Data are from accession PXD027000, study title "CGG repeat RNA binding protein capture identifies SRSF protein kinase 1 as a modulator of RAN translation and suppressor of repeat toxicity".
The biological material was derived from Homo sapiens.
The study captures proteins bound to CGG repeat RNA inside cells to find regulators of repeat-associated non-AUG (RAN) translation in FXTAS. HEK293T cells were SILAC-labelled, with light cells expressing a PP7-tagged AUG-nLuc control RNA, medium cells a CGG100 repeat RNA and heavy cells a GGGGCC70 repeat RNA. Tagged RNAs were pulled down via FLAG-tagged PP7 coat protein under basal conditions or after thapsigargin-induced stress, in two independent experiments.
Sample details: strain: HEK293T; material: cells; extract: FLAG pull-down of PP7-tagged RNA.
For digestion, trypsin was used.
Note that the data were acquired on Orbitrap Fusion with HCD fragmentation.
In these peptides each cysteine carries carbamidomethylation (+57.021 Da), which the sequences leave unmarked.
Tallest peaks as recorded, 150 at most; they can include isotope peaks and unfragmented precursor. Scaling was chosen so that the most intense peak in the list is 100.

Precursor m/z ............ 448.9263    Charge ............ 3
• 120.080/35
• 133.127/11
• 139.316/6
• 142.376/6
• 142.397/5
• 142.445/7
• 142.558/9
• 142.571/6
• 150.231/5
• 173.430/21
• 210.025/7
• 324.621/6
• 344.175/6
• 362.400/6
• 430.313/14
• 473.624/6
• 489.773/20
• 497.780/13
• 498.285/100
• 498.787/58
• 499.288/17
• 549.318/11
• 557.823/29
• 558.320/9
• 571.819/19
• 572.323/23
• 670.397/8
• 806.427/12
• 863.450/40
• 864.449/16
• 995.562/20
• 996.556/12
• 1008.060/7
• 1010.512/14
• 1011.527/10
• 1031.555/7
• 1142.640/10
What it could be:
  K(+4)GGFNR(+6)PLDFIA | low, 50%
  other | low, 50%
Observed mass: 1343.757 Da
Annotation: 670.397 b6 | 995.562 b9 | 498.285 b9 2+ | 1142.640 b10 | 571.819 b10 2+ | 489.773 b9-NH3 2+ | 120.080 immonium F | 498.787 b9 2+ isotope | 499.288 b9 2+ 2nd isotope | 572.323 b10 2+ isotope